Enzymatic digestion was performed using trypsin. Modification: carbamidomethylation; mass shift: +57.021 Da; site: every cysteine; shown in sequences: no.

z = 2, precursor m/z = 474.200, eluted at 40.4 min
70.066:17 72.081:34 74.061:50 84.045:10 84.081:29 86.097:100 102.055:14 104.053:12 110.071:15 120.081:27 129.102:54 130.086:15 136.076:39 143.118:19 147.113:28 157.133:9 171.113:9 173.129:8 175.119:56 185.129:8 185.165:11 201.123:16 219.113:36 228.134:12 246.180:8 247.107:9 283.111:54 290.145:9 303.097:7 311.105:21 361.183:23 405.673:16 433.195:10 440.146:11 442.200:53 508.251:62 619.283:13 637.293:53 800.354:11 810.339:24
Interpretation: M[Oxidation]YEFADR [0.99]
Chemical formula: C41H58N10O14S
Matched intensity: 47%
Cleavages seen: 6 of 6
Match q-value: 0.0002
Peak labels: 84.045 = imm. E-H2O | 102.055 = imm. E | 104.053 = imm. M | 120.081 = imm. F | 136.076 = imm. Y | 175.119 = y(1) | 247.107 = b(2)-CH4SO | 283.111 = a(2) | 290.145 = y(2) | 311.105 = b(2) | 361.183 = y(3) | 440.146 = b(3) | 442.200 = p-CH4SO++ | 508.251 = y(4) | 619.283 = y(5)-H2O | 637.293 = y(5) | 800.354 = y(6)